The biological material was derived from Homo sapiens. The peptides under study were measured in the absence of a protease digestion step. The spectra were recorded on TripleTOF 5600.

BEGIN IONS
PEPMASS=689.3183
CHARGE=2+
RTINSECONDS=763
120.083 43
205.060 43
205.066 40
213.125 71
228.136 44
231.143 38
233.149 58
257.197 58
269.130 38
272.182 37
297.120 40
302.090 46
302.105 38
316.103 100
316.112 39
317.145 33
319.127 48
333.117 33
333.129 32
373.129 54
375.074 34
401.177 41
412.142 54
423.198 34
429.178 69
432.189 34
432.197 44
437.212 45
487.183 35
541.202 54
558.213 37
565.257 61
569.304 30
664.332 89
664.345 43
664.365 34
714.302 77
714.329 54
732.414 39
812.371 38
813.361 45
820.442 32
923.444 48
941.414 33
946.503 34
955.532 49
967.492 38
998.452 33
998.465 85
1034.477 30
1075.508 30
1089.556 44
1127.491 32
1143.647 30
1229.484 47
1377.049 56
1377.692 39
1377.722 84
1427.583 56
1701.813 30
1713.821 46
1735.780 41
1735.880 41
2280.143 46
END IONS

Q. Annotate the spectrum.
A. 233.149 is y2, 412.142 is b4-H2O, 437.212 is y4, 558.213 is b5, 565.257 is y5, 664.332 is y6, 714.302 is b7, 813.361 is b8, 941.414 is b9, 998.452 is b10, 1127.491 is b11-H2O

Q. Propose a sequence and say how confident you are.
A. DADQQGVVQGM[Oxidation]IT
Confidence in the match: 0.99

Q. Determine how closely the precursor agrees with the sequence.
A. Expected m/z 689.3194; deviation -1.6 ppm.

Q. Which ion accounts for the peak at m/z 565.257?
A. m/z 565.257 corresponds to y5, i.e. the last 5 residues (QGMIT), charge 1+.

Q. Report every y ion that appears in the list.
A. y2, y4, y5 and y6.

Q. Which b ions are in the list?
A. b5, b7, b8, b9 and b10.